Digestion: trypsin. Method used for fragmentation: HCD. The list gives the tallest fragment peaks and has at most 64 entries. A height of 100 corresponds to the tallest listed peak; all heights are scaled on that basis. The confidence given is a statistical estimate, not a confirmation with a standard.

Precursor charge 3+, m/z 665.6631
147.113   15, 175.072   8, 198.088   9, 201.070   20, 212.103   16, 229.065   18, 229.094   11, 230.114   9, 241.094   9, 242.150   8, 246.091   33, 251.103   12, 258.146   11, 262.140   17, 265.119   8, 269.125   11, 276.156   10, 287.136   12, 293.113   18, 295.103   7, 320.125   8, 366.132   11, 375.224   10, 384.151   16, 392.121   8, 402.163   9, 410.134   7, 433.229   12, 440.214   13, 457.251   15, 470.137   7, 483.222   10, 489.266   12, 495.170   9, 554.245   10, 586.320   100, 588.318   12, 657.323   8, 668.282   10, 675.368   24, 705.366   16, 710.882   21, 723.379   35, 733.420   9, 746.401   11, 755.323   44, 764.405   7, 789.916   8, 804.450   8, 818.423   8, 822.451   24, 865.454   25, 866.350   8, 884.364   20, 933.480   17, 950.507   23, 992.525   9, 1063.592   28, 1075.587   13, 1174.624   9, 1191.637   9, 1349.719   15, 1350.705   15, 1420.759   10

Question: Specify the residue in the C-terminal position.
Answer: That is lysine (K).

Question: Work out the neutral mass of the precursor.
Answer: That works out to 1993.967 Da: (m/z − 1.00728) × 3.

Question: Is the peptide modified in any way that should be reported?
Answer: None.

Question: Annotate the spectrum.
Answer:
mz,ion
147.113,y1
212.103,internal PN
229.065,b2-NH3
229.094,internal NN
230.114,internal TQ
242.150,internal QL
246.091,b2
262.140,y2
269.125,internal GTQ-H2O
287.136,internal GTQ
375.224,y3
440.214,internal PNLD
489.266,y4
586.320,y5
675.368,y12^2
705.366,y6-H2O
710.882,y13^2
723.379,y6
746.401,y14^2
789.916,y15^2
818.423,y16^2
822.451,y7
933.480,y8-NH3
950.507,y8
1063.592,y9
1174.624,y10-NH3
1349.719,y12
1420.759,y13

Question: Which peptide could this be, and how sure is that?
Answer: MNNGSAAGTQLQVHPNLDK [firm]

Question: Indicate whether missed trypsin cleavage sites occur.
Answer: Missed sites: 0.